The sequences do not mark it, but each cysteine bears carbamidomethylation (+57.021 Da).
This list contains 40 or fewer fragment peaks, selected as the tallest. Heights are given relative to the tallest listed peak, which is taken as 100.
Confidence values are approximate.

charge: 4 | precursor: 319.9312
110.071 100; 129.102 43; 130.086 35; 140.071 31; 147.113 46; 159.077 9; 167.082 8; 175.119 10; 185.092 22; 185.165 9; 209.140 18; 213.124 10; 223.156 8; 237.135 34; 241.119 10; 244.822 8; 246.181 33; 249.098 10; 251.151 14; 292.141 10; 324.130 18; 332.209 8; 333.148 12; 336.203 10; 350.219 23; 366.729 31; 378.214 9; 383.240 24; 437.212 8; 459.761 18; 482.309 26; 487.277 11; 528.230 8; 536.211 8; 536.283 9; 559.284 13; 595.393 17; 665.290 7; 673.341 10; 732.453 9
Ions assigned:
147.113 y1 +K
246.181 y2 +V
383.240 y3 +H
482.309 y4 +V
595.393 y5 +L
732.453 y6 +H
366.729 y6(2+)
244.822 y6(3+)
459.761 y8(2+) +GE
129.102 y1-H2O
130.086 y1-NH3
241.119 b2-NH3
528.230 b5-NH3
665.290 b6-NH3
333.148 b6-NH3(2+)
159.077 internal TG
209.140 internal VH-CO
223.156 internal HL-CO
237.135 internal VH
251.151 internal HL
324.130 internal GEH
336.203 internal VHV
350.219 internal HLV
437.212 internal GEHL
487.277 internal HLVH
110.071 Imm-H
Suggested sequence: KETGEHLVHVK
Estimated probability: 0.99
Precursor error: +1.7 ppm
Backbone bonds with an ion: 7 of 10
Measured neutral mass: 1275.696 Da
Order taken from the database: K1-T3, G4-E5

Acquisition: The sample was prepared from Homo sapiens. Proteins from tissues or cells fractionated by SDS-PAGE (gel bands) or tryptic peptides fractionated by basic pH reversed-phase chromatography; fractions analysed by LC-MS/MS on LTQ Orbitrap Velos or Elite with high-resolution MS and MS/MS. Sample details: clinical group: histologically normal; time: adult; material: urinary bladder; extract: basic reversed-phase peptide fractionation; method: basic reversed-phase fractionation, LTQ Orbitrap Elite; fraction: 19. Ions fragmented via HCD.